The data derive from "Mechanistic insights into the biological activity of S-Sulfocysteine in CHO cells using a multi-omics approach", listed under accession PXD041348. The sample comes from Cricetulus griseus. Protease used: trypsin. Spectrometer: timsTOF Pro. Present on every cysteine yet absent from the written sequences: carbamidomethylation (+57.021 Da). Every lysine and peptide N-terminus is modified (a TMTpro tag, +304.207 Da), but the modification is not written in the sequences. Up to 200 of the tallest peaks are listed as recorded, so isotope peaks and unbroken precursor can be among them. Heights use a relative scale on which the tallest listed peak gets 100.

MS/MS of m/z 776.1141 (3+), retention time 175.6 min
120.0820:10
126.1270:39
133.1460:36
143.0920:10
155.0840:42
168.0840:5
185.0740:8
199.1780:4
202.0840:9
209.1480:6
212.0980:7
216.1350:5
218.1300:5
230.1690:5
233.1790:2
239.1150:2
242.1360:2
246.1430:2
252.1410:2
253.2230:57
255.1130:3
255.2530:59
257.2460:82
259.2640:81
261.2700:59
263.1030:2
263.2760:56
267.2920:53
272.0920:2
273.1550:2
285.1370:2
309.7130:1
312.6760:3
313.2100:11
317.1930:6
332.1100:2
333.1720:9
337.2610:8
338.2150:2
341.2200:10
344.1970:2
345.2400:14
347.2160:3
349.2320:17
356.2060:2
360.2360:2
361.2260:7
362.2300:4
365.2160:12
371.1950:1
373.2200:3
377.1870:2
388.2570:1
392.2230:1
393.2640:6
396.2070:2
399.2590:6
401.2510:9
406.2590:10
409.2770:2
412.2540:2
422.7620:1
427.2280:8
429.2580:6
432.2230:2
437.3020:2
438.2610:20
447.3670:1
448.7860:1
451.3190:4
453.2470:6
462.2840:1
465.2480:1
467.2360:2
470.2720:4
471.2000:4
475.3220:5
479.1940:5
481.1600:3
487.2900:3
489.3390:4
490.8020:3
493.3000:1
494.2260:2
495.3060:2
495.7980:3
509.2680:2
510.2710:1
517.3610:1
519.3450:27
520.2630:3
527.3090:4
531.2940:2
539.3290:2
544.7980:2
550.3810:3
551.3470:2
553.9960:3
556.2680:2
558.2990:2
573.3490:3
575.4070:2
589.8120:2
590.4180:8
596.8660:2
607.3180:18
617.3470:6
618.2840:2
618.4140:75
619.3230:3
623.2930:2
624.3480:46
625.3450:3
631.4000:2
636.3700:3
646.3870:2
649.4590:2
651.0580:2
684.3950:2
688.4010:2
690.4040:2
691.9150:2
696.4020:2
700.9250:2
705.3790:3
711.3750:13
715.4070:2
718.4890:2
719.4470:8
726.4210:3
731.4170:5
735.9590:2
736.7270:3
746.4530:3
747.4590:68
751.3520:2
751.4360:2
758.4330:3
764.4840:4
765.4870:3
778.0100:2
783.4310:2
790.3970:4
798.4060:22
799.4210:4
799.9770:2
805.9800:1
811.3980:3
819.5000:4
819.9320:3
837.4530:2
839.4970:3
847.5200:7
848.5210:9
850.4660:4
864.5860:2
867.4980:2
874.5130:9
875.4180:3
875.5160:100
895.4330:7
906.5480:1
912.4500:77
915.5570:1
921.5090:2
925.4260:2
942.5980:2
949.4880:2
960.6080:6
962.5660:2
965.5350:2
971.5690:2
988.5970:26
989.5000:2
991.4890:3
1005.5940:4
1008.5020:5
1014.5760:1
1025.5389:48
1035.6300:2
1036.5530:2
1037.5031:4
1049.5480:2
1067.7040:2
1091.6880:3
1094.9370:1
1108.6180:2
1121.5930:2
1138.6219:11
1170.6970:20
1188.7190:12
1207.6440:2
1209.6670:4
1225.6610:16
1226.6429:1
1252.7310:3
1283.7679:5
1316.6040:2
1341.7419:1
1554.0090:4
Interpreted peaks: y3 = 373.2200, y4 = 470.2720, y6 = 624.3480, y6^2 = 312.6760, y7 = 711.3750, y8 = 798.4060, y9 = 912.4500, y10 = 1025.5389, y11 = 1138.6219, y12 = 1225.6610, y14^2 = 726.4210, b1 = 406.2590, b2 = 519.3450, b3 = 618.4140, b4 = 747.4590, b5 = 875.5160, b6 = 988.5970, b8 = 1188.7190, y4-17 = 453.2470, y6-17 = 607.3180, y9-17 = 895.4330, y10-17 = 1008.5020, y11-17 = 1121.5930, y12-18 = 1207.6440, b6-17 = 971.5690, b8-18 = 1170.6970, a3 = 590.4180, a5 = 847.5200, a6 = 960.6080, int(NS) = 202.0840, int(LLN) = 341.2200, int(EQL) = 371.1950, reporter ion = 126.1270, reporter ion = 133.1460
Rank 1: TLVEQLLSLLNSSPGPPTR
Probability correct: 99%
PTMs: only the fixed ones
Calculated monoisotopic mass: 2325.3229 Da
Precursor error: -1.0 ppm
Intensity explained: 42%
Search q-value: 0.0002
Precursor neutral mass: 2325.320 Da